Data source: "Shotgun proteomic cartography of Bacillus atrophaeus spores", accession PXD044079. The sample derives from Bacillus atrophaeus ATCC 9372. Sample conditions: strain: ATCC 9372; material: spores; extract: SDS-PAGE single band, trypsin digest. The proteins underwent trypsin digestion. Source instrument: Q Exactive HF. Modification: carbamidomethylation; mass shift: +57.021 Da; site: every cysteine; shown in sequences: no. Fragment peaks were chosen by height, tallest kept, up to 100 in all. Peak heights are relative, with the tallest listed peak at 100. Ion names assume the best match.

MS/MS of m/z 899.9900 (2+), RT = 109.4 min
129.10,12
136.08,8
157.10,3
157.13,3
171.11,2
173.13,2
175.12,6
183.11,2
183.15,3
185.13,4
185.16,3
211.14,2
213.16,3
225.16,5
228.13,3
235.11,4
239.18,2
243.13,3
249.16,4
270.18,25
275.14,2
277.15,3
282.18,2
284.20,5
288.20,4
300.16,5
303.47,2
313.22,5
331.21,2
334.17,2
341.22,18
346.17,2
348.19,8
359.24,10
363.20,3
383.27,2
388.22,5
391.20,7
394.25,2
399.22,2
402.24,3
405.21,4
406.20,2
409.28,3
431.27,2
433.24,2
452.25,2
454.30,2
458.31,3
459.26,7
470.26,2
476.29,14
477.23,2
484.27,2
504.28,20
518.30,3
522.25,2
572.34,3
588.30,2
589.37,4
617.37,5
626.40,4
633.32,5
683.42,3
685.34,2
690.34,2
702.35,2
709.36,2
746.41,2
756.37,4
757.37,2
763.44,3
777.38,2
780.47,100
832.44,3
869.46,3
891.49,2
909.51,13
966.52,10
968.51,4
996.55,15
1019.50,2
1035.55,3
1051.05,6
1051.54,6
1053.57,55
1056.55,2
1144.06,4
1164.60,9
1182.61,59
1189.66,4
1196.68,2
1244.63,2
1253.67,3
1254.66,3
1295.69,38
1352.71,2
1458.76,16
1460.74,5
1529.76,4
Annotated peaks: y1 175.12 | y2 288.20 | y3 359.24 | y4 458.31 | y6 626.40 | y7 683.42 | y8 780.47 | y9 909.51 | y10 996.55 | y11 1053.57 | y12 1182.61 | y13 1295.69 | y14 1458.76 | b2 157.10 | b3 270.18 | b4 341.22 | b5 504.28 | b6 617.37 | b7 746.41 | b10 1019.50 | y8-NH3 763.44 | y11-H2O 1035.55 | y12-H2O 1164.60 | a2 129.10 | a4 313.22 | a5 476.29 | a6 589.37 | int LA-CO 157.13 | int AV 171.11 | int LA 185.13 | int VL-CO 185.16 | int VL 213.16 | int AY 235.11 | int IE 243.13 | int YI-CO 249.16 | int YI 277.15 | int VLA 284.20 | int IEG 300.16 | int LAY 348.19 | imm Y 136.08
Putative IDs:
1) GVLAYIEGSEPGPAVALR: 99%
Theoretical neutral mass: 1797.9625 Da
Error: +1.6 ppm
Bonds covered: 15 of 17
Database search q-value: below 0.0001
Protein: Amidohydrolase (BATR1942_02665, A0ABN3Z694)
Location: 64-81
Species: Bacillus atrophaeus
Precursor neutral mass: 1797.965 Da
Order taken from the database: G1-V2, P13-A14